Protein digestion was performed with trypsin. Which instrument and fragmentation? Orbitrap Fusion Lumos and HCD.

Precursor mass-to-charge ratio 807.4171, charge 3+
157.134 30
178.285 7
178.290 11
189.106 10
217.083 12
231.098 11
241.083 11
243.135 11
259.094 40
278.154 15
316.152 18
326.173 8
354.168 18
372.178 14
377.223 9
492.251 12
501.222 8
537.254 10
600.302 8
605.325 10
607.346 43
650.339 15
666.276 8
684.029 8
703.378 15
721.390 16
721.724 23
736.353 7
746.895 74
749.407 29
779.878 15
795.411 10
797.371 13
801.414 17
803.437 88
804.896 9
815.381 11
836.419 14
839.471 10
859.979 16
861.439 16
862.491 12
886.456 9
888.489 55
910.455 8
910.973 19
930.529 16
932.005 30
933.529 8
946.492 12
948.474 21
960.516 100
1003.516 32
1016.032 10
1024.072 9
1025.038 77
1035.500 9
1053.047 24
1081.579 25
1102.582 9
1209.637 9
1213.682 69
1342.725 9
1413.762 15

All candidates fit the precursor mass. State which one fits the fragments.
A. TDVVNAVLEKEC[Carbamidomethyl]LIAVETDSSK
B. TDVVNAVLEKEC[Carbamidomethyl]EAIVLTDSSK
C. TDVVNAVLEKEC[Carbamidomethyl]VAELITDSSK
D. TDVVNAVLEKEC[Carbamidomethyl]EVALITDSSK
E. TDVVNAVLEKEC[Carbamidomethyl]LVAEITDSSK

Chosen: B (TDVVNAVLEKEC[Carbamidomethyl]EAIVLTDSSK).

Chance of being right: 0.99
Explained peaks:
537.254: y5
650.339: y6
749.407: y7
862.491: y8
933.529: y9
804.896: y14^2
861.439: y15^2
910.973: y16^2
946.492: y17^2
1003.516: y18^2
1053.047: y19^2
1102.582: y20^2
217.083: b2
316.152: b3
600.302: b6
779.878: b14^2
836.419: b15^2
801.414: prec-18^3